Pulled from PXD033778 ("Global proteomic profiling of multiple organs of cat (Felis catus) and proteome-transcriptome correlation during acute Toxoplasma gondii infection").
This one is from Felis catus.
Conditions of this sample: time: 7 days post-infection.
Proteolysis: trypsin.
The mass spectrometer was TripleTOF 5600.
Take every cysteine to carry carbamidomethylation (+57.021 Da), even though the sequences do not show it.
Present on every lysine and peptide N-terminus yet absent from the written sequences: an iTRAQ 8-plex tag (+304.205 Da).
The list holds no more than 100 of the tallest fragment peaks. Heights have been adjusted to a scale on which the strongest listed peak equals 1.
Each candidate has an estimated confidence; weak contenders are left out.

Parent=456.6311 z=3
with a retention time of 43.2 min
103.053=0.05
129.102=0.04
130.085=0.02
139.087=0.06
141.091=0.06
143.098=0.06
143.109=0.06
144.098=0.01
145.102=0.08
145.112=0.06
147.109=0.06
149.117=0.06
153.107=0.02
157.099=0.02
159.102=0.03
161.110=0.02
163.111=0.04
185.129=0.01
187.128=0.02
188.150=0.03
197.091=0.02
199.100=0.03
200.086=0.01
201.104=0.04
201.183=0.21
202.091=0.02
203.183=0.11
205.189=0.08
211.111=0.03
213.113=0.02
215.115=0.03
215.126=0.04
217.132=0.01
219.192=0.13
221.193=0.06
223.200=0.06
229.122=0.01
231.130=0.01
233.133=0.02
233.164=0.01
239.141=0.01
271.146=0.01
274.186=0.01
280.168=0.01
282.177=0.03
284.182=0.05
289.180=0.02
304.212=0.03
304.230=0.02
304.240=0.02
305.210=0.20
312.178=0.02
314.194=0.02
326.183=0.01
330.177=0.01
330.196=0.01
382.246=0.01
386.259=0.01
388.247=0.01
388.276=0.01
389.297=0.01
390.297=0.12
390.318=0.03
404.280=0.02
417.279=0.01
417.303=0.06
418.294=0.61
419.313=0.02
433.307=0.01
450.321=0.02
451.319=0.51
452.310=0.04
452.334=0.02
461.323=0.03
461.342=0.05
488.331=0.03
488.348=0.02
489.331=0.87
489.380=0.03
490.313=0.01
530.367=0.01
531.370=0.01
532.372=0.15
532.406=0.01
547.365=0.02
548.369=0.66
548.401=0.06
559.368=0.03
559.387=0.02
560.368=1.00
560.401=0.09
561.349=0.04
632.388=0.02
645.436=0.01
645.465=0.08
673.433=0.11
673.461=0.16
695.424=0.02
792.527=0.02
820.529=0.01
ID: IAALFPK (confidence 99%)
Bonds covered: 6 of 6
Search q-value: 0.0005
Protein match: Alpha-1,4 glucan phosphorylase (PYGL, A0ABI7WQR6)
Species: Felis catus
Order not fixed by the main ion series: none
Labelled peaks: y1 at 451.319; y2 at 548.369; b1 at 418.294; b2 at 489.331; b3 at 560.368; b4 at 673.461; b5 at 820.529; y1-H2O at 433.307; a1 at 390.297; a2 at 461.342; a3 at 532.372; a5 at 792.527; internal AL at 185.129; cleaved tag at 305.210